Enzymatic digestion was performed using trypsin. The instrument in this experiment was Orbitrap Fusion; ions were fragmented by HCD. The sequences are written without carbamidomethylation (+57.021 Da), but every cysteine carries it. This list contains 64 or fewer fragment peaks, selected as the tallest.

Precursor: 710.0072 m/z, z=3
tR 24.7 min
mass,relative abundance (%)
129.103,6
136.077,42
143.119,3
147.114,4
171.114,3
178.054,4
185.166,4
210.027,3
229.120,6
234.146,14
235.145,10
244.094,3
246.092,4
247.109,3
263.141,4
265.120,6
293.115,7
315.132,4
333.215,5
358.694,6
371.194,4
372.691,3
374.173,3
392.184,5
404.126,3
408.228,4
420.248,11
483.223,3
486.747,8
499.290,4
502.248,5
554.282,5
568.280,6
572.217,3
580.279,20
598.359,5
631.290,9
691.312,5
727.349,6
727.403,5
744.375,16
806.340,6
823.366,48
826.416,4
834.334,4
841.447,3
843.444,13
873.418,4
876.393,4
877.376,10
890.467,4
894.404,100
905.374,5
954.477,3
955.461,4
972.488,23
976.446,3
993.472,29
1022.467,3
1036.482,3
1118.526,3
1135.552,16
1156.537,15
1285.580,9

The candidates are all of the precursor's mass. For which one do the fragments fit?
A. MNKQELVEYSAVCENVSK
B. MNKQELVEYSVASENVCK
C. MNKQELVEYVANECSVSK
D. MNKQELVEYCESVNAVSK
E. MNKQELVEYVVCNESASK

Option C: MNKQELVEYVANECSVSK. Matched b and y ion counts: 16 for A, 14 for B, 20 for C, 16 for D and 16 for E.

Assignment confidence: very strong
Peaks accounted for:
  147.11 y(1) +K
  234.15 y(2) +S
  333.22 y(3) +V
  420.25 y(4) +S
  580.28 y(5) +C
  823.37 y(7) +NE
  894.40 y(8) +A
  993.47 y(9) +V
  1156.54 y(10) +Y
  1285.58 y(11) +E
  246.09 b(2) +MN
  502.25 b(4) +KQ
  631.29 b(5) +E
  744.38 b(6) +L
  372.69 b(6) 2+
  843.44 b(7) +V
  972.49 b(8) +E
  486.75 b(8) 2+
  1135.55 b(9) +Y
  568.28 b(9) 2+
  129.10 y(1)-H2O
  691.31 y(6)-H2O
  806.34 y(7)-NH3
  876.39 y(8)-H2O
  877.38 y(8)-NH3
  976.45 y(9)-NH3
  727.35 b(6)-NH3
  826.42 b(7)-NH3
  954.48 b(8)-H2O
  955.46 b(8)-NH3
  1118.53 b(9)-NH3
  143.12 internal VA-CO
  171.11 internal VA
  229.12 internal VE
  235.15 internal YV-CO
  244.09 internal NE
  263.14 internal YV
  265.12 internal EY-CO
  293.12 internal EY
  315.13 internal ANE
  371.19 internal QEL
  374.17 internal VEY-H2O
  392.18 internal VEY
  404.13 internal NEC
  499.29 internal KQEL
  136.08 imm. Y